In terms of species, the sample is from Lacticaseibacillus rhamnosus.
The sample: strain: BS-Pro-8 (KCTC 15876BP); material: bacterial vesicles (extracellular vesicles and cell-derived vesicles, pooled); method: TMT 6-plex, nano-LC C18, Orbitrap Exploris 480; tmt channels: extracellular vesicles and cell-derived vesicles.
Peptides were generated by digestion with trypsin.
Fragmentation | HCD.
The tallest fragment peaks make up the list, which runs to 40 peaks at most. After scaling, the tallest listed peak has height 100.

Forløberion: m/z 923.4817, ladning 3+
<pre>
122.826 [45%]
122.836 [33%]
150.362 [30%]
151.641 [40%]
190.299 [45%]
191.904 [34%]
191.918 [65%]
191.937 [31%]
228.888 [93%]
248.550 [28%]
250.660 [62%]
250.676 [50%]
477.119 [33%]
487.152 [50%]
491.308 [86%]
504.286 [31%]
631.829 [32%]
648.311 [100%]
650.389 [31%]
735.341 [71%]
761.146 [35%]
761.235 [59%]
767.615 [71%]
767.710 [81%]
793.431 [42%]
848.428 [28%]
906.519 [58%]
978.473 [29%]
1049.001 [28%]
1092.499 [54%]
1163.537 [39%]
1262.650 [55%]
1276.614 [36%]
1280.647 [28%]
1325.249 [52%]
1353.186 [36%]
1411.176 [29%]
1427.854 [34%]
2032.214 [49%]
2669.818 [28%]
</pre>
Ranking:
- (tmt)-LEYGTLTDGTLVLADELSPDNFR (confidence 90%)
Modified residues: a TMT 6/10/11-plex tag on the N-terminus | Chemical formula: C120[13C]4H195N28[15N]O42 | Bond coverage: 9 of 22 | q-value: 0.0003 | Protein: Phosphoribosylaminoimidazole-succinocarboxamide synthase (purC, A0A0D6UCX2) | Location: 179-201
Peak assignments:
648.311 y5
735.341 y6
793.431 b5
848.428 y7
906.519 b6
1092.499 y9
1163.537 y10
1262.650 b10-H2O
1276.614 y11
1280.647 b10